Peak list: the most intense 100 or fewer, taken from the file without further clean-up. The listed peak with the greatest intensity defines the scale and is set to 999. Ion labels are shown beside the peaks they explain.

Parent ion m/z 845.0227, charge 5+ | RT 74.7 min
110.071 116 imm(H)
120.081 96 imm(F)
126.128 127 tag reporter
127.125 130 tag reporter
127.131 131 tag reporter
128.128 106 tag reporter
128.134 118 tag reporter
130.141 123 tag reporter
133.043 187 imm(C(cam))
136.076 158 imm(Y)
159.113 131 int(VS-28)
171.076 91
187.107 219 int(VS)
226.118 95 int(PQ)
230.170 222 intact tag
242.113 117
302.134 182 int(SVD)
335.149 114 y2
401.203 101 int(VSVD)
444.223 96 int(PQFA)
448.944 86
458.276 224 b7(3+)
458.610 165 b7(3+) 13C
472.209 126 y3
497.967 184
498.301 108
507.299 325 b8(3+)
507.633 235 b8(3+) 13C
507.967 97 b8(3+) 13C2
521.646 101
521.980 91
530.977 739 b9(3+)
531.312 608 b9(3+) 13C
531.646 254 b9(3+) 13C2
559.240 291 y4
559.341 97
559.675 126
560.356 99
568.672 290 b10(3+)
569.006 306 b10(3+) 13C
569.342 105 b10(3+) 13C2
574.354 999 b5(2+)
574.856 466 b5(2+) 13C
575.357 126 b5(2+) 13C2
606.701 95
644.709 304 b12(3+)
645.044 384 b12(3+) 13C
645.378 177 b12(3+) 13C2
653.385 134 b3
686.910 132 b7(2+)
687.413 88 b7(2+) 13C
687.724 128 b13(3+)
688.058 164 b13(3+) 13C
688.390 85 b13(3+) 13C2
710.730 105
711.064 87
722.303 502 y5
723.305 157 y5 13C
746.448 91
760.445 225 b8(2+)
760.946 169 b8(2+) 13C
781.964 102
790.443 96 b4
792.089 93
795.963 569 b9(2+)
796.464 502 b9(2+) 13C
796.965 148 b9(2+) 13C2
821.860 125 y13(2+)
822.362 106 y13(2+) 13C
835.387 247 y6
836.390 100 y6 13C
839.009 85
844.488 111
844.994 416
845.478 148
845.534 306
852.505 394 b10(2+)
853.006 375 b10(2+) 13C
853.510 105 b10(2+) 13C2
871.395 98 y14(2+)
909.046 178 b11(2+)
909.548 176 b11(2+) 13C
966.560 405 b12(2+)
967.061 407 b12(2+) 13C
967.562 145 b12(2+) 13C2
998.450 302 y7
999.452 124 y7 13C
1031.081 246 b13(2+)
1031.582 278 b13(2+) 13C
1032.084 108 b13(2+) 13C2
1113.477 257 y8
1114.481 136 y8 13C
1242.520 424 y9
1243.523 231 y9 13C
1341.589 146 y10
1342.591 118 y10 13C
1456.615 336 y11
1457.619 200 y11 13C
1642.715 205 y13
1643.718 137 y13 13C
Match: (+229.16)-LFYHK(+229.16)PQFAILDEC(+57.02)TSAVSVDVEDYIYSHC(+57.02)R (prob. 99%)
Monoisotopic mass: 4220.0753 Da; Error: +0.4 ppm; Intensity explained: 87%; Bonds covered: 22 of 30; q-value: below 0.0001; Source protein: ATP-binding cassette sub-family D member 3 (Abcd3, P55096); Observed mass: 4220.077 Da

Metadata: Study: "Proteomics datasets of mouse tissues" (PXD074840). organism=Mus musculus. Experimental condition: strain: C57BL/6N; sex: male and female mixed in TMT set. Digestion of the proteins employed trypsin. How were the spectra acquired? On Orbitrap Exploris 240, using HCD.